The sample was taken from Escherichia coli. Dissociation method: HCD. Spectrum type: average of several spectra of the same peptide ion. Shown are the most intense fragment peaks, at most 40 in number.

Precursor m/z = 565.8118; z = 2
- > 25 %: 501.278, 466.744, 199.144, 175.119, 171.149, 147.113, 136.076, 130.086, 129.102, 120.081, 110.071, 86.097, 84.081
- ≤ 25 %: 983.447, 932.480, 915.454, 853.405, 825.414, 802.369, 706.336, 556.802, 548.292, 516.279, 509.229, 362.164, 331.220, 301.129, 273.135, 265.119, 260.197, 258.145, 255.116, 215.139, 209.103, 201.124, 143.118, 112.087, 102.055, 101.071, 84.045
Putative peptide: VVLTEEERR, 99%
Calculated monoisotopic mass: 1129.6091 Da; Matched intensity: 37%; Bond coverage: 4 of 8; Source protein: N-succinylarginine dihydrolase (astB, P76216); Location: 370-378; Taxon: Escherichia coli; Order not fixed by the main ion series: L3-E7
Assignments: imm(E-H2O) at 84.045; imm(L/I) at 86.097; imm(E) at 102.055; imm(R-NH3) at 112.087; a2 at 171.149; y1 at 175.119; b2 at 199.144; y2 at 331.220; y7²⁺ at 466.744; y8²⁺ at 516.279; precursor-H2O²⁺ at 556.802; y6-NH3 at 802.369; y7-NH3 at 915.454; y7 at 932.480